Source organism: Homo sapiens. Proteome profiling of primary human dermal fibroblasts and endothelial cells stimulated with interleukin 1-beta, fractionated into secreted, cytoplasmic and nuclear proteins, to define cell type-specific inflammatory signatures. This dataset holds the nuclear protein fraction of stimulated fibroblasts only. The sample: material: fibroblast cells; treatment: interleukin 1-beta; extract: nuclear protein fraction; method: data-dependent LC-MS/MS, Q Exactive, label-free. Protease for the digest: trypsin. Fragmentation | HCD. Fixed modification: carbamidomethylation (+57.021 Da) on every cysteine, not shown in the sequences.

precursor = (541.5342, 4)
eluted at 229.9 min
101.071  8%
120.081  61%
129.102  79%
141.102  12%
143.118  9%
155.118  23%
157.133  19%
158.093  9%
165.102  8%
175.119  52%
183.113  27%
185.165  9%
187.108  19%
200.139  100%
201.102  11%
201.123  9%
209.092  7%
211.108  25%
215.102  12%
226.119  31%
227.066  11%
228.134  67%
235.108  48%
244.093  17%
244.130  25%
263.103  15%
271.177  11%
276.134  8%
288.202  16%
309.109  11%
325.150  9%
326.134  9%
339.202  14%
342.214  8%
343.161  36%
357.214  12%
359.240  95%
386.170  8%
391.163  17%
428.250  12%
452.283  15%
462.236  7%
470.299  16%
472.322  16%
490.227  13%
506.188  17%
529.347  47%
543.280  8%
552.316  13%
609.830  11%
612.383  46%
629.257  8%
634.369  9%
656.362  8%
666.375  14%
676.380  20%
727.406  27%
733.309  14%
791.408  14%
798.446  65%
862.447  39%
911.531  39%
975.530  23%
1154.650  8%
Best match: NLDFQDVLDKLADM[Oxidation]GIAIR (secure, 99%)
Modifications: oxidation on M14
Monoisotopic mass: 2162.1042 Da
Explained intensity: 78%
Source protein: RNA-splicing ligase RtcB homolog (RTCB, Q9Y3I0)
Observed mass: 2162.108 Da
Peak identities: [(101.071, "imm Q"), (120.081, "imm F"), (158.093, "y1-NH3"), (175.119, "y1"), (187.108, "int DV-CO"), (200.139, "a2"), (211.108, "b2-NH3"), (215.102, "int DV"), (228.134, "b2"), (235.108, "int DF-CO"), (244.093, "int QD"), (244.130, "int DK"), (263.103, "int DF"), (271.177, "y2-NH3"), (276.134, "int FQ"), (288.202, "y2"), (325.150, "b3-H2O"), (326.134, "b3-NH3"), (342.214, "y3-NH3"), (343.161, "b3"), (357.214, "int LDK"), (359.240, "y3"), (391.163, "int DFQ"), (428.250, "int DKLA"), (462.236, "a4"), (470.299, "int LDKL"), (472.322, "y4"), (490.227, "b4"), (506.188, "int DFQD"), (529.347, "y5"), (552.316, "y10++"), (609.830, "y11++"), (612.383, "y6-CH4SO"), (634.369, "y12-CH4SO++"), (666.375, "y12++"), (676.380, "y6"), (727.406, "y7-CH4SO"), (733.309, "b6"), (791.408, "y7"), (798.446, "y8-CH4SO"), (862.447, "y8"), (911.531, "y9-CH4SO"), (975.530, "y9"), (1154.650, "y11-CH4SO")]